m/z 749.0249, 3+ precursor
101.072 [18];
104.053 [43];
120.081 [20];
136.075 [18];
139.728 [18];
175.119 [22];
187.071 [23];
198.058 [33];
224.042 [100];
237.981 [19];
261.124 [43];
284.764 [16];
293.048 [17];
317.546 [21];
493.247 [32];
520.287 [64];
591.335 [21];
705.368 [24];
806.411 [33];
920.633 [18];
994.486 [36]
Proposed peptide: GTPYIYQGEEIGMTNAPFTR
Conf.: 90%
Chemical formula: C100H149N25O32S
Calculated mass: 2244.0521 Da
Intensity explained: 57%
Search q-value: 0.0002
Protein: Probable oligo-1,6-glucosidase 2 (ycdG, O34364)
Protein positions: 361-380
Identified fragments: [(101.072, "imm. Q"), (104.053, "imm. M"), (120.081, "imm. F"), (136.075, "imm. Y"), (175.119, "y1"), (187.071, "internal GE"), (261.124, "internal PY"), (520.287, "y4"), (591.335, "y5"), (705.368, "y6"), (806.411, "y7"), (994.486, "y9")]

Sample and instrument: Organism of origin: Bacillus subtilis subsp. subtilis str. 168. Sample details: strain: 168. The peptides come from proteins digested with trypsin. Data acquired on Q Exactive.